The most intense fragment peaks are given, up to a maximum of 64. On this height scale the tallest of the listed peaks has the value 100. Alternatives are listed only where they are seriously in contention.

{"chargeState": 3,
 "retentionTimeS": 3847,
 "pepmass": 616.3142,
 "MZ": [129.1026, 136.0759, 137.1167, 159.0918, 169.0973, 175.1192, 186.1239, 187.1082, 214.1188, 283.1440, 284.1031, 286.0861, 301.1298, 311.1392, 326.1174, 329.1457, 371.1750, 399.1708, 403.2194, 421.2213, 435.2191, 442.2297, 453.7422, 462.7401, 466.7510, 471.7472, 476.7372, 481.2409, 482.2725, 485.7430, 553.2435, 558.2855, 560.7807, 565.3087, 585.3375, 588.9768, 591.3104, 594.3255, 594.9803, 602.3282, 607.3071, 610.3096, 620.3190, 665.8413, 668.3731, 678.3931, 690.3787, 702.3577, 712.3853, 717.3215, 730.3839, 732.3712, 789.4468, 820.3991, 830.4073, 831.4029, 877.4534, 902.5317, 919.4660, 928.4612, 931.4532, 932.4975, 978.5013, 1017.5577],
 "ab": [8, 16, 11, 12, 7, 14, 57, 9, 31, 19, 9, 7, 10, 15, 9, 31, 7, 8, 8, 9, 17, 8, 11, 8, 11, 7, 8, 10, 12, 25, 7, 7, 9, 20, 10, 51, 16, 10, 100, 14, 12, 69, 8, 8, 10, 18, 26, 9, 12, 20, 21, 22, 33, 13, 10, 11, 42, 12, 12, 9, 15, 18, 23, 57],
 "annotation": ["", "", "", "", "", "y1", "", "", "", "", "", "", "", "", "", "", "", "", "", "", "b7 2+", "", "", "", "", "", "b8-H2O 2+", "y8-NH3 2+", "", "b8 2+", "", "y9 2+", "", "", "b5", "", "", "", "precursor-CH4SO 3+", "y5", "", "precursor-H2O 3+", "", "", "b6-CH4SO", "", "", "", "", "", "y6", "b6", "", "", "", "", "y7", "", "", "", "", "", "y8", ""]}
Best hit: RLESVM[Oxidation]HTFQNAIER
Chance of being right: 99%
Chemical formula: C78H127N25O25S; Calculated monoisotopic mass: 1845.9156 Da; Mass error: +2.8 ppm; Bonds covered: 7 of 14; Species: Drosophila melanogaster
Probable second peptide in the scan: NVDIVVTATGNK (2+, m/z 615.84): b2 214.12, b3 329.15, b4 442.23, y6 591.31, y7 690.38, y8 789.45, y9 902.53, y10 1017.56

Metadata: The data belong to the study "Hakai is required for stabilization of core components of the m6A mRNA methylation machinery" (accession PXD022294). Sample organism: Drosophila melanogaster. Sample details: strain: S2R+; material: cells; silac mix: Hakai knockdown (heavy) vs lacZ control knockdown (light), forward. The protein sample was treated with trypsin for digestion. The mass spectrometer used was Q Exactive Plus, with HCD as the fragmentation method.